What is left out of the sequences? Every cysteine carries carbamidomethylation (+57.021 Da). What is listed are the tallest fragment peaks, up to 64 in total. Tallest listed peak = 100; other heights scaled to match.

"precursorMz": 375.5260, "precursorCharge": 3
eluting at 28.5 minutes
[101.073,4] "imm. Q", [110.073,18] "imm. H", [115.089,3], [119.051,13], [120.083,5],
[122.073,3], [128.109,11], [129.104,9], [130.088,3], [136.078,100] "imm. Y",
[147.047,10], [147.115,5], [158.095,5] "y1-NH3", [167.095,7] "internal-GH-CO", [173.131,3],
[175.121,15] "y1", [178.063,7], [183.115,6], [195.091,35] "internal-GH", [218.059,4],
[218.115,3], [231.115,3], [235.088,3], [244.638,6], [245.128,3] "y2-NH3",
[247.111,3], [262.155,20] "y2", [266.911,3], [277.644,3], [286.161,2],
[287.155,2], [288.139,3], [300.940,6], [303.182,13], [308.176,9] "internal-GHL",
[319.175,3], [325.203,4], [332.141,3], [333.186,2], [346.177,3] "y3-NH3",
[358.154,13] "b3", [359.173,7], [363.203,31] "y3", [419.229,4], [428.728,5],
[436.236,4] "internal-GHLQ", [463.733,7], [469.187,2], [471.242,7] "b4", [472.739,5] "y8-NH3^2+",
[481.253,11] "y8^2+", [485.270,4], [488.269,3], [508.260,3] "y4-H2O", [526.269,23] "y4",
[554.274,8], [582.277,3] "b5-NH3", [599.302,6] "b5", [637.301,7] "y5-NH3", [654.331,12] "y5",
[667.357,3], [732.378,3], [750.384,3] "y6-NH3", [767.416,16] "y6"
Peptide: YGHLQYTSR, very strong, 99%
Monoisotopic mass: 1123.5411 Da | Mass error: +13.4 ppm | Share of listed intensity explained: 66% | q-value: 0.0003 | From protein: DUF2129 domain-containing protein (ylbG, A0A1D2LWF4) | Neutral mass: 1123.556 Da

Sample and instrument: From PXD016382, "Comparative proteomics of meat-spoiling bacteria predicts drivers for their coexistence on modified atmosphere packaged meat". Recorded for this sample: material: bacterial cells; medium: meat simulation medium; time: exponential growth phase. The digest was prepared with trypsin. The instrument in this experiment was Q Exactive HF-X; ions were fragmented by HCD.